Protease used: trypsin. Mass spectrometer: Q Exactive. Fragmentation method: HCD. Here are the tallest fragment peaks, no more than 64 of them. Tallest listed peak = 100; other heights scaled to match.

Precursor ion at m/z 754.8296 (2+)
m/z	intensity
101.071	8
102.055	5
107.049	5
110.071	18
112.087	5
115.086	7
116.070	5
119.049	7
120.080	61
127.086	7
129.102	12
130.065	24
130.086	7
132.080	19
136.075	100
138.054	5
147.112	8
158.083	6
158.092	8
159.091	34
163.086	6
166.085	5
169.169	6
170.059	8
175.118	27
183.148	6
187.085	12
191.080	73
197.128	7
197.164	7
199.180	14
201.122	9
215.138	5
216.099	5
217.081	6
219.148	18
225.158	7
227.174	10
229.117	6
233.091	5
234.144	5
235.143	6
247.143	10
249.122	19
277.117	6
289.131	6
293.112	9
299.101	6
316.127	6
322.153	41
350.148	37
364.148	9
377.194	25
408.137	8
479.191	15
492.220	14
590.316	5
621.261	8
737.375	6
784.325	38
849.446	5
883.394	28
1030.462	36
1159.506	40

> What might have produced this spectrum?
YWEFVYEDAMR (prob. 99%)

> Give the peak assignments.
175.118 → y1
377.194 → y3
492.220 → y4
621.261 → y5
784.325 → y6
883.394 → y7
1030.462 → y8
1159.506 → y9
350.148 → b2
479.191 → b3
158.092 → y1-NH3
289.131 → y2-NH3
322.153 → a2
219.148 → internal FV-CO
247.143 → internal FV
249.122 → internal EF-CO
277.117 → internal EF
293.112 → internal YE
316.127 → internal WE
408.137 → internal YED
102.055 → E immonium
112.087 → R-NH3 immonium
120.080 → F immonium
136.075 → Y immonium
159.091 → W immonium

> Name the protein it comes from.
Citrate synthase (bma-cts-1, A0A0H5S3C9), residues 248 to 258.

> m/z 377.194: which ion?
Assignment for m/z 377.194: y3, i.e. the last 3 residues (AMR), charge 1+.